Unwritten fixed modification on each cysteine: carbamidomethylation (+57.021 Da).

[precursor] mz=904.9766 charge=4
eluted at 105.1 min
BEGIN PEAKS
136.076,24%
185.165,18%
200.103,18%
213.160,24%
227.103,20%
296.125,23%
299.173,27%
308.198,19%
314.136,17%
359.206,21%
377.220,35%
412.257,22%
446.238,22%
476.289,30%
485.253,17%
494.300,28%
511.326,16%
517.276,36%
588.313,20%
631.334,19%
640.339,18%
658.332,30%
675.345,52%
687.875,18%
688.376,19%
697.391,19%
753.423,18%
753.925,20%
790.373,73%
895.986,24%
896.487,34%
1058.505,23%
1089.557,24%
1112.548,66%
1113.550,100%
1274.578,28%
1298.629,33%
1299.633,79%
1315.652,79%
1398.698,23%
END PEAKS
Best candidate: KHELEINTVQSILTTTPPLSVPESVIDSAASSPR
Reliability: 90%
Alternative assignments: none in contention
Formula: C157H262N42O55 | Precursor mass error: -6.2 ppm | Intensity explained: 57% | Bonds covered: 10 of 33 | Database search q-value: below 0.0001 | Order taken from the database: K1-S11, T14-V21, P22-E23, S24-I26, S32-R34
Interpreted peaks: 185.165 internal-VI-CO | 213.160 internal-VI | 227.103 internal-PE | 296.125 internal-PES-H2O | 308.198 internal-PPL | 314.136 internal-PES | 359.206 y3+ | 446.238 y4+ | 494.300 internal-PPLSV | 517.276 y5+ | 588.313 y6+ | 631.334 b11-H2O++ | 640.339 b11++ | 658.332 y13++ | 675.345 y7+ | 687.875 b12-H2O++ | 688.376 b12-H2O++ 13C | 753.423 b13++ | 753.925 b13++ 13C | 790.373 y8+ | 895.986 b16-H2O++ | 896.487 b16-NH3++ | 1089.557 y11+ | 1298.629 y13-NH3+ | 1315.652 y13+

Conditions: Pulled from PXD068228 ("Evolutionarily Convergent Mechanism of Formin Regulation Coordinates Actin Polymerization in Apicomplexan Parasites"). The sample under study is from Toxoplasma gondii ME49. Conditions of this sample: strain: ME49; extract: in-gel tryptic digest. Protein cleavage by trypsin. Source instrument: Orbitrap Eclipse.